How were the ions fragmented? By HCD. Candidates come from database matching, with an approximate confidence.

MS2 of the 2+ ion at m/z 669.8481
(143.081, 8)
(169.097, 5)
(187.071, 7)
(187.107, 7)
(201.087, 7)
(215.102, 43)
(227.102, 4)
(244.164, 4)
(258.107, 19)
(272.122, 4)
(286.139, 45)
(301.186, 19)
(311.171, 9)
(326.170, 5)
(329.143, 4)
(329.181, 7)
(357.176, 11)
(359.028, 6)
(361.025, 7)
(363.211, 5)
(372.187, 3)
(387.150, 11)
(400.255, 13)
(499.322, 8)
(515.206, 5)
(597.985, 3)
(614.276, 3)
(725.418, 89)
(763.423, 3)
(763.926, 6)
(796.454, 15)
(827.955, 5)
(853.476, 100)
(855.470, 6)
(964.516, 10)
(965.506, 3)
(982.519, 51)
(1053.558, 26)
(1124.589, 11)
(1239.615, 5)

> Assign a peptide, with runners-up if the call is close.
VDAAEGAPEVVGPK
Assignment confidence: firm

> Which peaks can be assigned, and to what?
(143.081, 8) int(AA)
(169.097, 5) int(AP)
(187.071, 7) int(DA)
(187.107, 7) a_2
(201.087, 7) int(AE)
(215.102, 43) b_2
(227.102, 4) int(PE)
(244.164, 4) y_2
(258.107, 19) int(DAA)
(272.122, 4) int(AAE)
(286.139, 45) b_3
(301.186, 19) y_3
(311.171, 9) ?
(326.170, 5) int(PEV)
(329.143, 4) int(AAEG)
(329.181, 7) a_4
(357.176, 11) b_4
(359.028, 6) ?
(361.025, 7) ?
(363.211, 5) y_7²⁺
(372.187, 3) ?
(387.150, 11) int(DAAE)
(400.255, 13) y_4
(499.322, 8) y_5
(515.206, 5) ?
(597.985, 3) ?
(614.276, 3) b_7
(725.418, 89) y_7
(763.423, 3) ?
(763.926, 6) ?
(796.454, 15) y_8
(827.955, 5) ?
(853.476, 100) y_9
(855.470, 6) ?
(964.516, 10) y_10-H2O
(965.506, 3) ?
(982.519, 51) y_10
(1053.558, 26) y_11
(1124.589, 11) y_12
(1239.615, 5) y_13

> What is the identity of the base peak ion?
mz=853.476; ion=y_9; description=the last 9 residues (GAPEVVGPK), charge 1+